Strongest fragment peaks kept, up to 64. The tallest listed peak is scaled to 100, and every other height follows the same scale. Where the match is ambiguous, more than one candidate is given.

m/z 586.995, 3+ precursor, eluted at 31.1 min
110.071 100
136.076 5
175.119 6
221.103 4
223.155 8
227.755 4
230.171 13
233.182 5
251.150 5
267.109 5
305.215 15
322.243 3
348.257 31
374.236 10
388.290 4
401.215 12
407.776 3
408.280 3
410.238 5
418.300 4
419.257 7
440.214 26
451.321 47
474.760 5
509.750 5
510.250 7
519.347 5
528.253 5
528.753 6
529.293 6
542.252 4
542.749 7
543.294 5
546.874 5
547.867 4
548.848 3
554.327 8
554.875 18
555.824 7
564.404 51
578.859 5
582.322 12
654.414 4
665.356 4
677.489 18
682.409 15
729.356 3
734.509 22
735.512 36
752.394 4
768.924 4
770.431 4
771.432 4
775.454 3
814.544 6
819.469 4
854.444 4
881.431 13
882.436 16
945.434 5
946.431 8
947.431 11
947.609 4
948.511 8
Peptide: [TMTpro]-NYM[Oxidation]SEHLLK[TMTpro], firm
PTMs: a TMTpro tag on the N-terminus, oxidation on M3 and a TMTpro tag on K9; Monoisotopic mass: 1757.9631 Da; Source protein: Serine/threonine-protein kinase PLK1 (PLK1, P53350); Protein positions: 484-492; Measured neutral mass: 1757.963 Da
Explained peaks:
110.071	imm. H
136.076	imm. Y
305.215	whole tag
407.776	y4++
419.257	b1
451.321	y1
554.327	a2
564.404	y2
582.322	b2
665.356	b3-CH4SO
677.489	y3
729.356	b3
752.394	b4-CH4SO
814.544	y4
881.431	b5-CH4SO
945.434	b5

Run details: The sample analysed here came from Homo sapiens. Proteins were digested with trypsin. The peptide ions were fragmented by HCD.